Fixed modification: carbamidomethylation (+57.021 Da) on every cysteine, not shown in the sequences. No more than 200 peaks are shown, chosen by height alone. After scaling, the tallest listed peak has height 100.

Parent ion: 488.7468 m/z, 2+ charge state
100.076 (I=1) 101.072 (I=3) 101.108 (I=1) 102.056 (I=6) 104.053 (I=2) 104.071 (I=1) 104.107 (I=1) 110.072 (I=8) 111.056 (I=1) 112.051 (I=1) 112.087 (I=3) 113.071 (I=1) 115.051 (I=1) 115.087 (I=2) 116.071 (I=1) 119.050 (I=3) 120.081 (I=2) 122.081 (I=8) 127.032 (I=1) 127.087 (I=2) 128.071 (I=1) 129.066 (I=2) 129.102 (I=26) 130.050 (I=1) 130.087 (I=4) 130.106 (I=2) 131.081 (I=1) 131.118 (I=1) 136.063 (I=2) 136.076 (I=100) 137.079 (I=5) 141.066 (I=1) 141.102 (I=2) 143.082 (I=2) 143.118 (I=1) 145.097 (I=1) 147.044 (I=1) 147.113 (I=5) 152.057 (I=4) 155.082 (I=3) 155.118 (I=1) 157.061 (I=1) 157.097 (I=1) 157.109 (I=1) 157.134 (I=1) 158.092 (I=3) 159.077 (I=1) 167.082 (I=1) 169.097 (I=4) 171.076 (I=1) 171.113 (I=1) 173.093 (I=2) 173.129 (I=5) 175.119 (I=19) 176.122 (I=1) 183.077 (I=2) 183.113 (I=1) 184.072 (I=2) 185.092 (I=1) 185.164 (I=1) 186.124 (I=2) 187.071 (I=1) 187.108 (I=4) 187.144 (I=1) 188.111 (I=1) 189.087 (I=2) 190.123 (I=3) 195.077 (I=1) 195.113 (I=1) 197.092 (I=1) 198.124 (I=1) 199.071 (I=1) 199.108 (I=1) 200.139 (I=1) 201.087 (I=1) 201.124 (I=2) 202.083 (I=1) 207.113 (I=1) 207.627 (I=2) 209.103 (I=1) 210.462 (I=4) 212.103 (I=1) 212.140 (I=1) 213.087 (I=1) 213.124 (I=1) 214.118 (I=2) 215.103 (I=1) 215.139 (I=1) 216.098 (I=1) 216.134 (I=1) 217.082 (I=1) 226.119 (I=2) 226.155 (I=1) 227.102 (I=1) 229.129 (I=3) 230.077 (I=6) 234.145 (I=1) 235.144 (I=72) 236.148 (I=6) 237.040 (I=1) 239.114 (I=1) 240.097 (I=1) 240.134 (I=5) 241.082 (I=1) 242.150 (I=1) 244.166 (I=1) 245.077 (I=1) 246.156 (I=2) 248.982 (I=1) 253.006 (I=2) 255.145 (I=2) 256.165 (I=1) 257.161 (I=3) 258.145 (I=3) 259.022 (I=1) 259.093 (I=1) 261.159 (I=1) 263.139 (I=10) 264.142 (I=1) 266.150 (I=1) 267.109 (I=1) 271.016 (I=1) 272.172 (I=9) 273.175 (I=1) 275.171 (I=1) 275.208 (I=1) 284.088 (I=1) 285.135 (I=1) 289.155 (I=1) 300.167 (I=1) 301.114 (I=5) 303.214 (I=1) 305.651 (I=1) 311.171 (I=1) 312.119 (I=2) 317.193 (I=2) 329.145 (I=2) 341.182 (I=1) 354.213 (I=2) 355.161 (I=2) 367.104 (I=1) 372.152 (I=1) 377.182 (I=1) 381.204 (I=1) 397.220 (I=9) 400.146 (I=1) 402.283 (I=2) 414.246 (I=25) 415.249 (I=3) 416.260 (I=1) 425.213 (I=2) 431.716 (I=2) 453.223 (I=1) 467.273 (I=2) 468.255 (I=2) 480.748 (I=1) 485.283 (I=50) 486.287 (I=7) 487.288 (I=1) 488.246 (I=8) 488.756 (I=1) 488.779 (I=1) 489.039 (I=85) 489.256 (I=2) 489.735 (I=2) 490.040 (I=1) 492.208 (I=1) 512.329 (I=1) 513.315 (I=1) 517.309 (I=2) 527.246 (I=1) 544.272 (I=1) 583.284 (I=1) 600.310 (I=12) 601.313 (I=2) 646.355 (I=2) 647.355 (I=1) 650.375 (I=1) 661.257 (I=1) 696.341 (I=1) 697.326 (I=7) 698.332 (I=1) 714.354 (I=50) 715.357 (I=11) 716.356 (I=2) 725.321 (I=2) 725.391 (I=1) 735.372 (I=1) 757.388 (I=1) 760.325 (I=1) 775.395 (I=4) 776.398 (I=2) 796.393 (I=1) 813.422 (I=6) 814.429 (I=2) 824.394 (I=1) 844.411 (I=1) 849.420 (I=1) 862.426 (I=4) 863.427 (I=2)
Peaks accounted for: [(112.087, "R-17 immonium"), (115.087, "internal-AA-28"), (136.076, "Y immonium"), (137.079, "Y immonium M+1"), (141.102, "internal-AP-28"), (143.082, "internal-AA"), (157.109, "y1-18"), (158.092, "y1-17"), (159.077, "internal-DA-28"), (169.097, "internal-AP"), (175.119, "y1"), (176.122, "y1 M+1"), (186.124, "internal-VN-28"), (187.071, "internal-DA"), (202.083, "internal-ND-28"), (207.627, "y4(2+)"), (214.118, "internal-VN"), (229.129, "y2-17"), (230.077, "internal-ND"), (235.144, "a2"), (236.148, "a2 M+1"), (240.134, "internal-APA"), (246.156, "y2"), (263.139, "b2"), (264.142, "b2 M+1"), (300.167, "y3-17"), (301.114, "internal-NDA"), (311.171, "internal-APAA"), (317.193, "y3"), (329.145, "internal-VND"), (355.161, "internal-DAPA"), (377.182, "b3"), (397.220, "y4-17"), (414.246, "y4"), (415.249, "y4 M+1"), (468.255, "y5-17"), (485.283, "y5"), (486.287, "y5 M+1"), (487.288, "y5 M+2"), (492.208, "b4"), (583.284, "y6-17"), (600.310, "y6"), (601.313, "y6 M+1"), (696.341, "y7-18"), (697.326, "y7-17"), (698.332, "y7-17 M+1"), (714.354, "y7"), (715.357, "y7 M+1"), (716.356, "y7 M+2"), (796.393, "y8-17"), (813.422, "y8"), (814.429, "y8 M+1")]
Potential peptides:
#1 YVNDAPAAR - 99%
Mods: none
Molecular formula: C42H65N13O14
Theoretical neutral mass: 975.4774 Da
Intensity explained: 57%
Bond coverage: 8 of 8

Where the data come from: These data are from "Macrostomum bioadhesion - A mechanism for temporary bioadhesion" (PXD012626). The specimen is from Macrostomum lignano. The sample: strain: DV1. Proteins were proteolysed with trypsin. The peptide ions were fragmented by HCD; the mass spectrometer was Q Exactive.